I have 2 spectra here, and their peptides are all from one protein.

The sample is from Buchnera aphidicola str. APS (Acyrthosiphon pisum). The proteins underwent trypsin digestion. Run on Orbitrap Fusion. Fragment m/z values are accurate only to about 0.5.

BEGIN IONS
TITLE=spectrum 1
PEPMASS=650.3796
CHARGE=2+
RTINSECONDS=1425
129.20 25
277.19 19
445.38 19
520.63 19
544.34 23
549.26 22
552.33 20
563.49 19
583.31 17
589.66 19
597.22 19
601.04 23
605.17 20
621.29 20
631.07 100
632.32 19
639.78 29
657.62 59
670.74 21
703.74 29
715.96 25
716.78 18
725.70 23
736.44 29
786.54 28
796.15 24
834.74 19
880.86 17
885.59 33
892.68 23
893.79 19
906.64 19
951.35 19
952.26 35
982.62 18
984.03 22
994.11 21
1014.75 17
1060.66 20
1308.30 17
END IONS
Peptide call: VGEEVEIVGIKK (firm, 99%)
Marked peaks: 445.38: y4 | 544.34: y5 | 657.62: y6 | 786.54: y7 | 885.59: y8 | 1014.75: y9 | 601.04: y11^2 | 563.49: y10-18^2 | 129.20: a2 or y1-18

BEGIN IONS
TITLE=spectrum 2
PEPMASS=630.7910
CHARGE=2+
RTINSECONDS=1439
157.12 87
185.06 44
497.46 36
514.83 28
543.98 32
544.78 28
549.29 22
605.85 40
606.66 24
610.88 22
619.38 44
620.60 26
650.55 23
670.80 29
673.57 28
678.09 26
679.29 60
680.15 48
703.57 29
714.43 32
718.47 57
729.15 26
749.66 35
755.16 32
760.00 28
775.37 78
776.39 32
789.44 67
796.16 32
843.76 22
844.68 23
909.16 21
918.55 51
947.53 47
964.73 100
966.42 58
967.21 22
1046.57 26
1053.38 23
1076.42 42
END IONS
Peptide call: ALEGDPEWESK (firm, 99%)
Marked peaks: 549.29: y4 | 678.09: y5 | 775.37: y6 | 947.53: y8 | 1076.42: y9 | 185.06: b2 | 157.12: a2 | 776.39: y6 isotope

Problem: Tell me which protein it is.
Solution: Elongation factor Tu (tuf, O31297).

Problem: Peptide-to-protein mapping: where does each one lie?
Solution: ALEGDPEWESK (178-188), VGEEVEIVGIKK (239-250).

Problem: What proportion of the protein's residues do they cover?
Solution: They cover 23 of 394 residues (6%).